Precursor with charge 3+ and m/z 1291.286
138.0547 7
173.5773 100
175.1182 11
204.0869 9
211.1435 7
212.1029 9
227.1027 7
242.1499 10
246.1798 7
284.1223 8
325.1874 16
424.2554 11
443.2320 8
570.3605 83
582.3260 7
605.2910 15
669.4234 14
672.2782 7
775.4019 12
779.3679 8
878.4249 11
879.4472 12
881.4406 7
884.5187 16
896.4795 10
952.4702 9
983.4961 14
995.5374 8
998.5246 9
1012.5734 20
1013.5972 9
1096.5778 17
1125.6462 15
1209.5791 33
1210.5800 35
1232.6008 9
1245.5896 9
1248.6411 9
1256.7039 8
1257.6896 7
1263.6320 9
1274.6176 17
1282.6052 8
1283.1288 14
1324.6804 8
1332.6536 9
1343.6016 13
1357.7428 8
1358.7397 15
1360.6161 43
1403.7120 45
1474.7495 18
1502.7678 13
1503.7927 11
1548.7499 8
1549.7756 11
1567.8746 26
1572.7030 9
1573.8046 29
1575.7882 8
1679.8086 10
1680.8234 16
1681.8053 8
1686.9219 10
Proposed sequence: QTRPVQSWLC(+45.99)DPDAMEQGDTPLTMLQSQVPNIVK [fairly high]
Calculated monoisotopic mass: 3870.8413 Da | Bonds covered: 15 of 33 | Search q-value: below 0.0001 | Taxon: Mus musculus | Neutral mass: 3870.836 Da
Peak annotations: y2 246.1798 | y5 570.3605 | y6 669.4234 | y8 884.5187 | y9 1012.5734 | y10 1125.6462 | y11 1256.7039 | y12 1357.7428 | y14 1567.8746 | b5 582.3260 | b8 983.4961 | b9 1096.5778 | b10 1245.5896 | b11 1360.6161 | b13 1572.7030 | y9-NH3 995.5374 | b2-H2O 212.1029 | b11-NH3 1343.6016 | internal PDA 284.1223 | internal PVQ 325.1874 | internal VPNI 424.2554 | internal PLTM 443.2320

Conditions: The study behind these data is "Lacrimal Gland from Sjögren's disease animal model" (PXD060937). The sample originates from Mus musculus. Recorded for this sample: material: lacrimal gland; strain: NOR/LtJ (NOD-derived); health: Sjögren's disease model (dry eye); time: 38 weeks of age; extract: urea lysate, S-Trap tryptic digest. The sample was digested using trypsin. The mass spectrometer used was Orbitrap Fusion ETD, with HCD as the fragmentation method.